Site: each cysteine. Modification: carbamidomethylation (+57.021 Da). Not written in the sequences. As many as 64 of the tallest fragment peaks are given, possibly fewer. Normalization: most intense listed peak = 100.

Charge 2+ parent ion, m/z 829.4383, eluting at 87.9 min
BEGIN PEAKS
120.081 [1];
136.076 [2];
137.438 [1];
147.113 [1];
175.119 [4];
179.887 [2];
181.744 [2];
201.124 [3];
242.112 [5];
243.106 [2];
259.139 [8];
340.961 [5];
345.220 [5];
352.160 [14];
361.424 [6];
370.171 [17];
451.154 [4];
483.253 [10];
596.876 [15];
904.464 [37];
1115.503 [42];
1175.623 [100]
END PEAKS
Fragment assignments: 175.12 -> y1; 345.22 -> y3; 904.46 -> y8; 1175.62 -> y11; 242.11 -> b2; 370.17 -> b3; 483.25 -> b4; 352.16 -> b3-18; 201.12 -> int. SI; 243.11 -> int. NQ
Possible peptides: {"[+27.9949]-VNQIGTITESIEAVR": 0.35}
Measured neutral mass: 1656.862 Da

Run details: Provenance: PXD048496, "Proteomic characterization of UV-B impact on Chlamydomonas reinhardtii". The sample was obtained from Chlamydomonas reinhardtii. Sample conditions: material: cells, membrane-enriched pellet; treatment: UV-B; time: 16 h; medium: High Salt Medium. Proteins were cut into peptides with trypsin. MS instrument: Q Exactive HF.